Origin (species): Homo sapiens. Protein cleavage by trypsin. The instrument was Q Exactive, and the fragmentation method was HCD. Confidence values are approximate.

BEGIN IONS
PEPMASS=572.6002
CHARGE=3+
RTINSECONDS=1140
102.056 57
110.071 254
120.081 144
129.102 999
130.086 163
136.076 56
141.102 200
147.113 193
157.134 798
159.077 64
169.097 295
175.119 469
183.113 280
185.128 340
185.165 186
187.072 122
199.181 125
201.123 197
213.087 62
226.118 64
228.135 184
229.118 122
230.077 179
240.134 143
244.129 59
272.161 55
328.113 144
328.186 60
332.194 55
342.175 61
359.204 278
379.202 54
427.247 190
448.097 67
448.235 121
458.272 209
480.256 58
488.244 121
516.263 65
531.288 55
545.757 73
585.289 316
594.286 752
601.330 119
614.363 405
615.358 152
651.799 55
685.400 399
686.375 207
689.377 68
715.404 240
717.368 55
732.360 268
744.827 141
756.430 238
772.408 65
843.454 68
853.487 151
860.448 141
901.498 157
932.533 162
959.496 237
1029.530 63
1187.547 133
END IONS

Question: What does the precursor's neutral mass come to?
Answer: 1714.779 Da = 3 × (m/z − 1.00728).

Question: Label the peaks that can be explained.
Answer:
175.12 → y1
448.24 → y3
585.29 → y4
732.36 → y5
860.45 → y6
488.24 → y7^2+
545.76 → y8^2+
1187.55 → y9
594.29 → y9^2+
651.80 → y10^2+
744.83 → y12^2+
228.14 → b2
328.11 → int(DPD)
110.07 → H immonium
120.08 → F immonium

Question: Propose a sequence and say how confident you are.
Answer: LNDADPDDKFHC(cam)LR
Certainty: almost certain, 99%
Alternatives: -

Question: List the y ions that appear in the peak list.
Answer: y1, y3, y4, y5, y6, y7, y8, y9, y10 and y12.

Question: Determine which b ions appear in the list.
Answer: b2.